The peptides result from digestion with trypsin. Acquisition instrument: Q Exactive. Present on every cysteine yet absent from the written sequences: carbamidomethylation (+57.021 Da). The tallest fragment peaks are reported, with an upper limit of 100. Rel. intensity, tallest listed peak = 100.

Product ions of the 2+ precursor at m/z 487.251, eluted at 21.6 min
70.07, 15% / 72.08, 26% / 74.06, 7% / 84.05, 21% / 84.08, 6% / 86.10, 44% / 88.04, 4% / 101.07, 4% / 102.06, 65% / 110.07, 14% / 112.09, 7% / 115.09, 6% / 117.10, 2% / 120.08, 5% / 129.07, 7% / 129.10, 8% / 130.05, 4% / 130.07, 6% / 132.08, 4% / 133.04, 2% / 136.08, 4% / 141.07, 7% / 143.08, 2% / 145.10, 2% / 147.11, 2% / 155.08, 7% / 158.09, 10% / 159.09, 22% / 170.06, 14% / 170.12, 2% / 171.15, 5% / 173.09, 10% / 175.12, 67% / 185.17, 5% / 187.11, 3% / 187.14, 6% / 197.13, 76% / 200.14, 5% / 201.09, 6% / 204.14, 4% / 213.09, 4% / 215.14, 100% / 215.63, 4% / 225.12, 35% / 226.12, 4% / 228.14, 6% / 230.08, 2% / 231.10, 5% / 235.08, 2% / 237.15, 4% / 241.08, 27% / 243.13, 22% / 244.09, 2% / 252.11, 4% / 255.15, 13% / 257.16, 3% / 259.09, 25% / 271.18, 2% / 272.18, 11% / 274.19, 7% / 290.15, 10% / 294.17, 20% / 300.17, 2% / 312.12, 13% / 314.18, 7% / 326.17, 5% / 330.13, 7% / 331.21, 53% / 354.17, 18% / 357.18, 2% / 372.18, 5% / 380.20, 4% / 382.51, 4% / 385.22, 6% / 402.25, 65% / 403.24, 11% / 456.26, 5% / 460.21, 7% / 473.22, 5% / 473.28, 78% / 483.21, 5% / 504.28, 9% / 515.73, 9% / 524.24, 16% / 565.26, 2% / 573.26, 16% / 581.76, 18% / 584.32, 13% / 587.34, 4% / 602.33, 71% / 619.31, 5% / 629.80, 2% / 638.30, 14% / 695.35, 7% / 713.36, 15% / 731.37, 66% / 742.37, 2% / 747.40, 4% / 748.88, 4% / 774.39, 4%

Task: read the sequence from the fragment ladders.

The precursor m/z of 487.251 at charge 2+ translates to a neutral mass of 972.487 Da.

In the y series, reading runs from the C-terminus and begins at water plus a proton (19.018):
y1 175.12: +156.10 = R
y2 274.19: +99.07 = V
y3 331.21: +57.02 = G
y4 402.25: +71.04 = A
y5 473.28: +71.03 = A
y6 602.33: +129.05 = E
y7 731.37: +129.04 = E
From the last y ion to the whole peptide (MH+): 242.12 = possibly E + L/I, or K + N

b series, read from the N-terminus, beginning at a proton (1.007):
b2 243.13: +242.12 = possibly E + L/I, or K + N
b3 372.18: +129.05 = E

What the steps support is (242.12 Da)EEAAGVR; they leave the rest open.

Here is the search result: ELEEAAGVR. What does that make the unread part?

242.12: EL, 242.127 by calculation
Calculated mass 972.488 Da; observed 972.487 Da.

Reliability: firm, 99%
Peaks accounted for:
  175.12 y_1
  274.19 y_2
  331.21 y_3
  402.25 y_4
  473.28 y_5
  237.15 y_5^2
  602.33 y_6
  731.37 y_7
  243.13 b_2
  372.18 b_3
  158.09 y_1-NH3
  257.16 y_2-NH3
  314.18 y_3-NH3
  385.22 y_4-NH3
  456.26 y_5-NH3
  584.32 y_6-H2O
  713.36 y_7-H2O
  357.18 y_7-H2O^2
  225.12 b_2-H2O
  354.17 b_3-H2O
  483.21 b_4-H2O
  102.06 a_1
  215.14 a_2
  101.07 internal AG-CO
  115.09 internal AA-CO
  129.07 internal AG
  143.08 internal AA
  173.09 internal EA-CO
  201.09 internal EA
  228.14 internal AGV
  231.10 internal EE-CO
  241.08 internal EE-H2O
  259.09 internal EE
  312.12 internal EEA-H2O
  330.13 internal EEA
  72.08 immonium V
  84.05 immonium E-H2O
  86.10 immonium L/I
  112.09 immonium R-NH3
  226.12 b_2-H2O iso1